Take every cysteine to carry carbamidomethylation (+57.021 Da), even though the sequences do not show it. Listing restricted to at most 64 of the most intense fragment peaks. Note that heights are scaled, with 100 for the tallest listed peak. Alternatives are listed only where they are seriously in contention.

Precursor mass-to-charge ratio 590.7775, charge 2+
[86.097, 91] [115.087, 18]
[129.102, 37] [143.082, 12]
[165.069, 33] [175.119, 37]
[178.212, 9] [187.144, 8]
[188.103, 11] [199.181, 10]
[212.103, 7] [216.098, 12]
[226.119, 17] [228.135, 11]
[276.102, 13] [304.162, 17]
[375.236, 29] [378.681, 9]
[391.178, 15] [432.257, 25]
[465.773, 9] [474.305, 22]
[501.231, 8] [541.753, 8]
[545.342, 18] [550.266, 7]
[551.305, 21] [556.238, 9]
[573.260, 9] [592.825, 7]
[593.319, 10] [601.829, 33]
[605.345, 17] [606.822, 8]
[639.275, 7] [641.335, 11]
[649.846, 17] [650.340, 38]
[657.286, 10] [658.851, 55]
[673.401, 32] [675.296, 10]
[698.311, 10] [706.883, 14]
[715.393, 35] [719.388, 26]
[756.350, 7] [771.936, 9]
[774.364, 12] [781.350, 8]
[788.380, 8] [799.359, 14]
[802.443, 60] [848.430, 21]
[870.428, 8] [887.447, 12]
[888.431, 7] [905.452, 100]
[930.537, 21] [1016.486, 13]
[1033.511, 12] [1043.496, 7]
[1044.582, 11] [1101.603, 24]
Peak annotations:
* 905.452 = y(8)
* 86.097 = imm. L/I
* 175.119 = y(1)
* 375.236 = y(3)
* 719.388 = y(6)
* 474.305 = y(4)
* 848.430 = y(7)
* 605.345 = y(5)
* 276.102 = b(2)
* 1016.486 = y(9)-NH3
* 887.447 = y(8)-H2O
* 1033.511 = y(9)
* 888.431 = y(8)-NH3
* 212.103 = b(2)-CH4SO
What it could be:
1. M(ox)QGENMVSIR: 0.99
PTMs: oxidation on M1; Elemental formula: C46H81N15O17S2; Calculated mass: 1179.5376 Da; Error: +2.4 ppm; Intensity explained: 33%

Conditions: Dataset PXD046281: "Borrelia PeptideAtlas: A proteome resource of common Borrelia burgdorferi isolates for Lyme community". The sample originates from Borreliella burgdorferi.